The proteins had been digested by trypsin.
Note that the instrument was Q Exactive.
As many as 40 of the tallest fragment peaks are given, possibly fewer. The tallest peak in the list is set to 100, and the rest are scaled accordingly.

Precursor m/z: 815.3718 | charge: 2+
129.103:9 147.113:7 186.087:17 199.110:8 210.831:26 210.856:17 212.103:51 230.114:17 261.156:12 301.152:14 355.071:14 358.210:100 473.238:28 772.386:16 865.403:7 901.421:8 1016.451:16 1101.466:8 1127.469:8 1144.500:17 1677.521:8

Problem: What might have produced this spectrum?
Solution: ATGAGQQDQ(deam)AEVDPNK (prob. 0.98)

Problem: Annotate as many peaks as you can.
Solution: 129.103 is y1-H2O; 147.113 is y1; 186.087 is internal-GQ; 212.103 is b3-H2O; 230.114 is b3; 261.156 is y2; 301.152 is b4; 358.210 is y3; 473.238 is y4; 772.386 is y7; 901.421 is y8; 1016.451 is y9; 1127.469 is y10-NH3; 1144.500 is y10

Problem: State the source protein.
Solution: Dihydrolipoyllysine-residue acetyltransferase component of pyruvate dehydrogenase complex (pdhC, P21883), residues 123 to 138.

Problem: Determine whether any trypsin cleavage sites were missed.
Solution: There are none.

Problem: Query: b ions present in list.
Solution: b3 and b4.

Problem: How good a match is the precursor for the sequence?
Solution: +0.8 ppm, based on a calculated m/z of 815.3712.